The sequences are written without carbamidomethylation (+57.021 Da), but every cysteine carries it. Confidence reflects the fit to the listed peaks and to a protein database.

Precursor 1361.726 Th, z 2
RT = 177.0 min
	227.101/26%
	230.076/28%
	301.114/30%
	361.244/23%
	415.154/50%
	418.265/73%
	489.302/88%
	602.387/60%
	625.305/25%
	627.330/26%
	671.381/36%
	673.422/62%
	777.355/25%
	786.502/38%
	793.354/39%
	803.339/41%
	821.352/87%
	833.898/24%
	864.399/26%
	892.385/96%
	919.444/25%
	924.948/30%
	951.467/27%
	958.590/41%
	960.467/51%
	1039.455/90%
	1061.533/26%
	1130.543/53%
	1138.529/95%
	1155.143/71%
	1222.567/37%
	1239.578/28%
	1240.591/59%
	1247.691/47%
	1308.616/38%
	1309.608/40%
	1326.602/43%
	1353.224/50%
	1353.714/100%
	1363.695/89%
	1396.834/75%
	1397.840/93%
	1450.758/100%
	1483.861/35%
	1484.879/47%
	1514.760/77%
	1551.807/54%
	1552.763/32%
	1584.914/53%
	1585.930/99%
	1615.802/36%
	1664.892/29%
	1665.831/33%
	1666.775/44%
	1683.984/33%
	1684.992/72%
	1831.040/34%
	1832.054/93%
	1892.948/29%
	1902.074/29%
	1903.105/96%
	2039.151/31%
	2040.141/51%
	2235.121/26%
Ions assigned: 361.244 = y3 +TLK, 418.265 = y4 +G, 489.302 = y5 +A, 602.387 = y6 +I, 673.422 = y7 +A, 786.502 = y8 +L, 958.590 = y10 +TA, 1396.834 = y14, 1483.861 = y15 +S, 1584.914 = y16 +T, 1683.984 = y17 +V, 1831.040 = y18 +F, 1902.074 = y19 +A, 2039.151 = y20 +H, 230.076 = b2 +ND, 301.114 = b3 +A, 415.154 = b4 +N, 821.352 = b8, 892.385 = b9 +A, 1039.455 = b10 +F, 1138.529 = b11 +V, 1239.578 = b12 +T, 1326.602 = b13 +S, 803.339 = b8-H2O, 924.948 = b18-NH3^2, 960.467 = b19-NH3^2, 793.354 = a8, 864.399 = a9, 227.101 = int(PE), 625.305 = int(PATHAF), 1397.840 = y14+i, 1585.930 = y16+i, 2040.141 = y20+i
Peptide matches:
1) NDANPATHAFVTSPEIVTALAIAGTLK: 99%
Formula: C121H196N32O39
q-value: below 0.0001
Source protein: Aconitate hydratase, mitochondrial (aco2, Q6PEI6)
Location: 482-508

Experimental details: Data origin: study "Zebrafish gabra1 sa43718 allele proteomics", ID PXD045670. The sample was obtained from Danio rerio. Experimental condition: material: whole brain homogenate. The digest was prepared with trypsin. Spectra from Q Exactive.